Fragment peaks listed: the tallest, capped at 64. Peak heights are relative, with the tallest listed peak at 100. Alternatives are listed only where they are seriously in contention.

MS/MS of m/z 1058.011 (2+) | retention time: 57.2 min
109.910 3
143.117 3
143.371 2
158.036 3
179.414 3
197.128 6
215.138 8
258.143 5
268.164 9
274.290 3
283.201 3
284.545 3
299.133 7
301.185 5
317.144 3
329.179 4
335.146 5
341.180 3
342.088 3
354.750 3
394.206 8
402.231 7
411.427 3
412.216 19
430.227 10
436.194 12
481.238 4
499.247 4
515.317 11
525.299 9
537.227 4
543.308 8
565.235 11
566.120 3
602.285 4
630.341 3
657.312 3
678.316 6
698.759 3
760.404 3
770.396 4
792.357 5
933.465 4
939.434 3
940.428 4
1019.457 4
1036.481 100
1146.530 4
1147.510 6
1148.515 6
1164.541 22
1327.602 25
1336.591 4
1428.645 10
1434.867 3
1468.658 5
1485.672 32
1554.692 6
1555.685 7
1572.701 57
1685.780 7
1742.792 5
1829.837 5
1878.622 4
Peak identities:
| m/z | ion |
|---|---|
| 197.128 | b2-H2O+ |
| 215.138 | b2+ |
| 258.143 | int. SGI |
| 268.164 | b3-H2O+ |
| 317.144 | int. TASG |
| 329.179 | int. ASGI |
| 335.146 | y2+ |
| 402.231 | a5+ |
| 412.216 | b5-H2O+ |
| 430.227 | b5+ |
| 436.194 | y3+ |
| 515.317 | a6+ |
| 525.299 | b6-H2O+ |
| 543.308 | b6+ |
| 565.235 | y4+ |
| 630.341 | b7+ |
| 678.316 | y5+ |
| 770.396 | b9-H2O+ |
| 792.357 | y6+ |
| 933.465 | b10-H2O+ |
| 939.434 | y7+ |
| 1019.457 | y8-NH3+ |
| 1036.481 | y8+ |
| 1146.530 | y9-H2O+ |
| 1147.510 | y9-NH3+ |
| 1148.515 | y9-NH3+ 13C |
| 1164.541 | y9+ |
| 1327.602 | y10+ |
| 1428.645 | y11+ |
| 1468.658 | y12-NH3+ |
| 1485.672 | y12+ |
| 1554.692 | y13-H2O+ |
| 1555.685 | y13-NH3+ |
| 1572.701 | y13+ |
| 1685.780 | y14+ |
| 1742.792 | y15+ |
| 1829.837 | y16+ |
ID: LTASGISGTYQPFNLETC[+57.0215]R (almost certain)
PTMs: carbamidomethylation on C18
Elemental formula: C91H143N25O31S
Bonds covered: 16 of 18
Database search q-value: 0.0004
Order taken from the database: L1-T2, C18-R19

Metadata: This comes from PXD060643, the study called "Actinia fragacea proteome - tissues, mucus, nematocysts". The sample was prepared from Actinia fragacea. The sample: extract: SDT buffer protein extract, trypsin digest. Protease for the digest: trypsin. For these measurements the instrument was Q Exactive HF.